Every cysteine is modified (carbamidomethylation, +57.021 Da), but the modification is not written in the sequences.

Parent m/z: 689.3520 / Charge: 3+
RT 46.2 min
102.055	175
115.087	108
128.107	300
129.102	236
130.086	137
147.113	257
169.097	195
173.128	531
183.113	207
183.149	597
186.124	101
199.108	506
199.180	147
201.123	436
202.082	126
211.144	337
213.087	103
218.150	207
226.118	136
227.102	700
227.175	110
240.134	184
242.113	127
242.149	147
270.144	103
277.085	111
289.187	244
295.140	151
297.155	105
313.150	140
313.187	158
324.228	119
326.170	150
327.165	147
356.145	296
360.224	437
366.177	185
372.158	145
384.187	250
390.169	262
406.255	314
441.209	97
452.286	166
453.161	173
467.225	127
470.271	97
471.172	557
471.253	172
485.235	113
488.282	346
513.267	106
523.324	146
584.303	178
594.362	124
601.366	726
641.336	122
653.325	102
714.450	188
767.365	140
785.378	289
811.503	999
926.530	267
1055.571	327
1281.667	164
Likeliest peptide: VTSGPAASNPEEDPILQAAAK
Chance of being right: 99%
Mods: none
Precursor error: +0.7 ppm
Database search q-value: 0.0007
Neutral mass: 2065.034 Da
Cleavage: one end was not made by the enzyme
Order not shown by the fragments: V1-T2, S3-A6, S8-N9, P10-E11
Annotation:
| m/z | ion |
|---|---|
| 811.503 | y8 |
| 601.366 | y6 |
| 227.102 | internal PE |
| 183.149 | internal PI-CO |
| 471.172 | internal PEED |
| 173.128 | a2 |
| 199.108 | internal PE-CO |
| 360.224 | y4 |
| 201.123 | b2 |
| 488.282 | y5 |
| 211.144 | internal PI |
| 1055.571 | y10 |
| 406.255 | y8++ |
| 356.145 | internal PEE |
| 785.378 | b9 |
| 926.530 | y9 |
| 147.113 | y1 |
| 289.187 | y3 |
| 129.102 | y1-H2O |
| 218.150 | y2 |
| 183.113 | b2-H2O |
| 169.097 | internal PA |
| 714.450 | y7 |
| 240.134 | internal PAA |
| 584.303 | b7 |
| 102.055 | imm. E |
| 471.253 | y5-NH3 |
| 452.286 | internal PILQ |
| 1281.667 | y12 |
| 313.187 | internal LQA |
| 326.170 | internal DPI |
| 242.149 | internal LQ |
| 327.165 | b4-H2O |
| 199.180 | internal IL-CO |
| 523.324 | internal PILQA |
| 313.150 | internal SGPA |
| 767.365 | b9-H2O |
| 130.086 | y1-NH3 |
| 226.118 | internal GPA |
| 242.113 | internal SGP |
| 202.082 | internal SN |
| 594.362 | internal PILQAA |
| 641.336 | y12++ |
| 324.228 | internal PIL |
| 227.175 | internal IL |
| 513.267 | b6 |
| 297.155 | internal GPAA |
| 213.087 | internal DP |
| 270.144 | b3-H2O |
| 653.325 | b8-H2O |
| 441.209 | internal PAASN |

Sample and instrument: The sample was sourced from Synechococcus elongatus PCC 7942 = FACHB-805. Isolated thylakoid membranes digested in-solution with trypsin (Rapigest, ammonium bicarbonate), C18 StageTip desalting; nanoLC-MS/MS on a Q Exactive in data-dependent top-10 mode; label-free quantification in Progenesis QI. Recorded for this sample: strain: PCC 7942; material: isolated thylakoid membranes; genotype: wild type; medium: BG11; treatment: growth light (40 µmol photons m-2 s-1); time: 14 days. The proteins had been digested by trypsin. Recorded on Q Exactive.